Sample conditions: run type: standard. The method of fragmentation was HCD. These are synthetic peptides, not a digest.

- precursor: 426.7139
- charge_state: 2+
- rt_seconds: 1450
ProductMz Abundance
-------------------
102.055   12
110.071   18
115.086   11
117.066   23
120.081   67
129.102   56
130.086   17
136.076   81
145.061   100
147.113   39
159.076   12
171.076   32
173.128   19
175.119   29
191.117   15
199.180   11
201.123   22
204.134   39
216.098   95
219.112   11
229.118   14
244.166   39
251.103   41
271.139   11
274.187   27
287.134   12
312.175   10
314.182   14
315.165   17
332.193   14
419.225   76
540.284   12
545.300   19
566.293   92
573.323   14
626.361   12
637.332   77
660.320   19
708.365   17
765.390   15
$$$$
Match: SGAAFSQGK
Confidence in the match: 0.99
Also possible: -
Chemical formula: C36H57N11O13
Precursor error: -0.6 ppm
Explained intensity: 63%
Cleavages seen: 8 of 8
Neutral mass: 851.413 Da
Ion assignments:
- b2, 145.061
- b3, 216.098
- y5, 566.293
- y6, 637.332
- y4, 419.225
- immonium F, 120.081
- y1-H2O, 129.102
- y2, 204.134
- y1, 147.113
- a2, 117.066
- y3-NH3, 315.165
- y7, 708.365
- y1-NH3, 130.086
- y8, 765.390
- int AF-CO, 191.117
- y3-H2O, 314.182
- y3, 332.193
- b4, 287.134
- int AF, 219.112